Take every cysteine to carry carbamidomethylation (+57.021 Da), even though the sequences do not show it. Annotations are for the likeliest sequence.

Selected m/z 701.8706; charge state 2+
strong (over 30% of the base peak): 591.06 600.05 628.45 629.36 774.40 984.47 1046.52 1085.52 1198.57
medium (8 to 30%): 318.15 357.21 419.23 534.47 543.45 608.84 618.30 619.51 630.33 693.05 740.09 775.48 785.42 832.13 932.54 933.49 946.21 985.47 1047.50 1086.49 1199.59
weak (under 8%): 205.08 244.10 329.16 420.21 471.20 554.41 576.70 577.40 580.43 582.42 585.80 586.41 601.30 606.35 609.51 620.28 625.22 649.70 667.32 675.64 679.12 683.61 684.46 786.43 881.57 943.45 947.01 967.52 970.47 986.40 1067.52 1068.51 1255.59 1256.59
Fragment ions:
y2	205.08
y3	318.15
y4	419.23
y6	629.36
y7	785.42
y8	932.54
y9	1046.52
y10++	580.43
y11++	608.84
b3	244.10
b4	357.21
b5	471.20
b6	618.30
b7	774.40
b9	984.47
b10	1085.52
b10++	543.45
b11	1198.57
b12	1255.59
b12++	628.45
b9-NH3	967.52
b10-H2O	1067.52
b10-NH3	1068.51
b10-H2O++	534.47
b12-H2O++	619.51
a4	329.16
b11++ or y11-H2O++	600.05
precursor-H2O++	693.05
y4 iso1	420.21
y6 iso1	630.33
b7 iso1	775.48
y7 iso1	786.43
y8 iso1	933.49
b9 iso1	985.47
y9 iso1	1047.50
b10 iso1	1086.49
b11 iso1	1199.59
b12 iso1	1256.59
Proposed peptides: {"DAGLNFRPITLGE": "near certain, 99%"}
Mods: none; Monoisotopic mass: 1401.7252 Da; Mass error: +1.0 ppm

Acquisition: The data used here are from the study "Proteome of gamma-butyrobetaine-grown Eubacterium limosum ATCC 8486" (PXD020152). Species sampled: Eubacterium limosum. Recorded for this sample: strain: ATCC 8486; genome: CP019962.1; material: cells; treatment: gamma-butyrobetaine as growth substrate; dose: 50 mM; medium: defined anaerobic low salt medium. The digesting enzyme was trypsin. Note that the instrument was Orbitrap Fusion. MS2 resolution: low (0.5 m/z tolerance).